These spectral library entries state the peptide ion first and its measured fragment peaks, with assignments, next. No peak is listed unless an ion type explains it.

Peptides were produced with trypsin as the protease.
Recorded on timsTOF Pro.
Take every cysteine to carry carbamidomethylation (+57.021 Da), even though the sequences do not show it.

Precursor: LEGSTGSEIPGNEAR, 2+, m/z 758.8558
<pre>
(643.309, 100) y6+
(1029.481, 20) y10+
(761.322, 18) b8+
(756.393, 18) y7+
(874.398, 13) b9+
(750.344, 8) precursor-NH3++
(614.268, 8) b7-H2O+
(743.315, 5) b8-H2O+
(972.464, 5) y9+
(885.431, 5) y8+
(387.178, 4) b4+
(632.278, 4) b7+
(846.405, 4) a9+
(489.235, 4) y4+
(470.220, 4) b5-H2O+
(546.255, 4) y5+
(488.232, 3) b5+
(637.793, 3) y13++
</pre>
ID confidence: secure, 99%

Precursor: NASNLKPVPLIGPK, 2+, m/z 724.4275
<pre>
(820.518, 100) y8+
(715.912, 24) precursor-NH3++
(624.401, 24) y6+
(500.240, 22) b5+
(948.618, 17) y9+
(301.182, 13) y3+
(472.247, 12) a5+
(824.455, 9) b8+
(632.387, 9) y12++ iso1
(631.886, 8) y12++
(483.208, 7) b5-NH3+
(387.162, 5) b4+
(611.306, 5) b6-NH3+
(369.144, 5) b4-H2O+
(623.882, 5) y12-NH3++ iso1
(414.265, 4) y4+
(1061.700, 4) y10+
(623.378, 4) y12-NH3++
(628.336, 4) b6+
(1204.677, 3) b12+
(1175.717, 3) y11+
(474.805, 3) y9++
(359.162, 2) a4+
</pre>
ID confidence: secure, 99%